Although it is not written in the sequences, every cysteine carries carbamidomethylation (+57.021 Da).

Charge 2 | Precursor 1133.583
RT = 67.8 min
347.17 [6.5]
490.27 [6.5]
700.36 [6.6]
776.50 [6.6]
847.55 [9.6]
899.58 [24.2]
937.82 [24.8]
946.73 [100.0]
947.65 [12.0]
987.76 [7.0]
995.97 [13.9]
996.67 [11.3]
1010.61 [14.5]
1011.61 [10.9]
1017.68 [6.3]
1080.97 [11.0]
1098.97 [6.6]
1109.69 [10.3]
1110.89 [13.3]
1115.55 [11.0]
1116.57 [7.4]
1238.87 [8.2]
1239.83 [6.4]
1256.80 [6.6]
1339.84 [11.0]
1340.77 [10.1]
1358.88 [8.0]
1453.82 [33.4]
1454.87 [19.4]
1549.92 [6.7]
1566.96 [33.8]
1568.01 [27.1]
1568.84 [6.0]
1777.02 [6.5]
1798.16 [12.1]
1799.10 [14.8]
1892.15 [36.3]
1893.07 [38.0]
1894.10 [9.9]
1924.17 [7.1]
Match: AGFVPDILNTEVYDEIFPVK [almost certain, 99%]
Modified residues: none; Intensity explained: 72%; Bond coverage: 10 of 19; Protein: Cysteine synthase (cysK, P37887); Residues: 226-245; Neutral mass: 2265.151 Da; Specificity: one end was not made by the enzyme; Order not shown by the fragments: A1-F3, P5-I7, T10-E11, D14-I16, P18-K20
Ions assigned: y4 = 490.27, y7 = 847.55, y8 = 1010.61, y9 = 1109.69, y11 = 1339.84, y12 = 1453.82, y13 = 1566.96, y16 = 1892.15, y16^2+ = 946.73, y17^2+ = 995.97, b7 = 700.36, b12 = 1256.80, b17 = 1924.17, y13-17 = 1549.92, y16-18^2+ = 937.82, a9 = 899.58, y10 or b12-18 = 1238.87, y11 isotope = 1340.77, y12 isotope = 1454.87, y13 isotope = 1568.01, y16 isotope = 1893.07

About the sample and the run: The analysed material came from Bacillus subtilis subsp. subtilis str. 168. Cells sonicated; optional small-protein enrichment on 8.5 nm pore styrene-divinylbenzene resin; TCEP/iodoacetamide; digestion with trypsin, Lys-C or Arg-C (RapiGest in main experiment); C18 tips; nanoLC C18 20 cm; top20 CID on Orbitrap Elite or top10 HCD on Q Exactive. Protein cleavage by trypsin. The fragmentation method was CID. Fragments were measured at unit resolution, so match them within 0.5 m/z.